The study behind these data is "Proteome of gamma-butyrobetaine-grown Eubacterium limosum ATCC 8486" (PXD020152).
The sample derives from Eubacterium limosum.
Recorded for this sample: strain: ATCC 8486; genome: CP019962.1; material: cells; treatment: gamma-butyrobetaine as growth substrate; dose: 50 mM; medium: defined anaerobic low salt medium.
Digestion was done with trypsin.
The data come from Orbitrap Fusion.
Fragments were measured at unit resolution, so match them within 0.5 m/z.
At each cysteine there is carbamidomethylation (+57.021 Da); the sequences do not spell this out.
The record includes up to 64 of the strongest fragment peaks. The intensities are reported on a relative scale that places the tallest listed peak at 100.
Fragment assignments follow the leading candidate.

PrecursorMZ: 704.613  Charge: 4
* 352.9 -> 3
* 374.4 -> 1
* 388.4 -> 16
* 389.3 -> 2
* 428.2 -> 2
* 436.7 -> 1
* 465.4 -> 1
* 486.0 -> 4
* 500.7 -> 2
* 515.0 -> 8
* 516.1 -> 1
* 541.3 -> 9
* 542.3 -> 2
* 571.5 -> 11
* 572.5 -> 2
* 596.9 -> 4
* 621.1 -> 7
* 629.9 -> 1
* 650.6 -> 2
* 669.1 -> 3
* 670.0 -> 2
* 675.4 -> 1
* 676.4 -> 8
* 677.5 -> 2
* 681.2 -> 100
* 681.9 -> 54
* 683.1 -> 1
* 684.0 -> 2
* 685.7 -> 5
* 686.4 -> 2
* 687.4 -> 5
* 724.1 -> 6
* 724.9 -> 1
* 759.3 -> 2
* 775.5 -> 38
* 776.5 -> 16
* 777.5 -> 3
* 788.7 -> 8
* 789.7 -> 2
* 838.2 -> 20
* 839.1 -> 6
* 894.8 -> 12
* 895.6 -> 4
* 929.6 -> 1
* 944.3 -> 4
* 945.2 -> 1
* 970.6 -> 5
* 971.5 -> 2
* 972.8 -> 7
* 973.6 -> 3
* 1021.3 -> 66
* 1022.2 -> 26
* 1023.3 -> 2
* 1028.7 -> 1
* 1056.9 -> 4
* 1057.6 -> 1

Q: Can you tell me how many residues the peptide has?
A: 25 residues.

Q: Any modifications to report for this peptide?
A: No, none.

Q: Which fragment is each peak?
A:
970.6	y8
486.0	y8²⁺
650.6	y11²⁺
724.1	y12²⁺
788.7	y13²⁺
838.2	y14²⁺
894.8	y15²⁺
944.3	y16²⁺
1021.3	y18²⁺
681.2	y18³⁺
1056.9	y19²⁺
541.3	b5
352.9	b6²⁺
775.5	b7
388.4	b7²⁺
515.0	b10²⁺
571.5	b11²⁺
621.1	b12²⁺
685.7	b13²⁺
686.4	b6-H2O
687.4	b6-NH3
542.3	b5 13C
776.5	b7 13C
971.5	y8 13C

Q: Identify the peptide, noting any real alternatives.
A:
* RAAELYAPGVLVEFETVPDFTEHPK, probability 99%

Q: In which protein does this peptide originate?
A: Methanol--corrinoid methyltransferase (B2M23_16850, A0AAC9QWL9), residues 73 to 97 (other genes whose proteins hold it: 2).